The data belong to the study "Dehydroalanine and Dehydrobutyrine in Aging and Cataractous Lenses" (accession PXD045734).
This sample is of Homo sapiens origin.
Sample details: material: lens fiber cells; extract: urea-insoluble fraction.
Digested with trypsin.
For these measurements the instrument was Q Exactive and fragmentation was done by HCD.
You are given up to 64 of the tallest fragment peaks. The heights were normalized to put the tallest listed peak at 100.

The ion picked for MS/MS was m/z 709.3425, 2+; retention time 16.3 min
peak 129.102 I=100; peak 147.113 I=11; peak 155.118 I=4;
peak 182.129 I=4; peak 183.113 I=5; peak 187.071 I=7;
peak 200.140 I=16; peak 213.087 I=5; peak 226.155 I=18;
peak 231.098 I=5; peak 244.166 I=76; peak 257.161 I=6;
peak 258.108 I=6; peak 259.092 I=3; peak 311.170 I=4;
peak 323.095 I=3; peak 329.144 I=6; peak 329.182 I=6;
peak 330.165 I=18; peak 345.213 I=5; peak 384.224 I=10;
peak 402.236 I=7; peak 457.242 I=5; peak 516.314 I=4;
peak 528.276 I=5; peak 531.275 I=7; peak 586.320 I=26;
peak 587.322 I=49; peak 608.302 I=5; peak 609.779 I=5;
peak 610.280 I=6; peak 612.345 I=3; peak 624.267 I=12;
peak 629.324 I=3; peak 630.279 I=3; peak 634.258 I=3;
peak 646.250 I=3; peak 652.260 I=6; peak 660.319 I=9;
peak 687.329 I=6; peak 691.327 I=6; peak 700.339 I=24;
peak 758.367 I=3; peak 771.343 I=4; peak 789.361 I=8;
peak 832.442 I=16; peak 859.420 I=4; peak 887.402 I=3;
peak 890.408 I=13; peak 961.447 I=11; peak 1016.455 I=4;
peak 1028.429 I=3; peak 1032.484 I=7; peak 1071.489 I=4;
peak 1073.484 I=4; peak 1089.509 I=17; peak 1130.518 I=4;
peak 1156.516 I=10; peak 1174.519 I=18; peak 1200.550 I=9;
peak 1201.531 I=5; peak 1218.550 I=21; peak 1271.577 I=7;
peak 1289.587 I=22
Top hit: KAEGAATEEEGTPK
Match confidence: very high
PTMs: none
Calculated monoisotopic mass: 1416.6733 Da
Mass error: -2.0 ppm
Explained intensity: 74%
Backbone bonds with an ion: 13 of 13
Order not shown by the fragments: none
Peak assignments: 147.113 y1, 244.166 y2, 345.213 y3, 402.236 y4, 531.275 y5, 660.319 y6, 789.361 y7, 890.408 y8, 961.447 y9, 1032.484 y10, 1089.509 y11, 1218.550 y12, 609.779 y12²⁺, 1289.587 y13, 200.140 b2, 329.182 b3, 457.242 b5, 528.276 b6, 629.324 b7, 758.367 b8, 887.402 b9, 1016.455 b10, 1073.484 b11, 1174.519 b12, 1271.577 b13, 129.102 y1-H2O, 226.155 y2-H2O, 384.224 y4-H2O, 771.343 y7-H2O, 1071.489 y11-H2O, 1200.550 y12-H2O, 1201.531 y12-NH3, 182.129 b2-H2O, 183.113 b2-NH3, 311.170 b3-H2O, 1156.516 b12-H2O, 859.420 a9, 700.339 parent-H2O²⁺, 187.071 internal EG, 213.087 internal TE-H2O, 231.098 internal TE, 258.108 internal AEG, 259.092 internal EE, 329.144 internal AEGA, 610.280 y12²⁺ M+1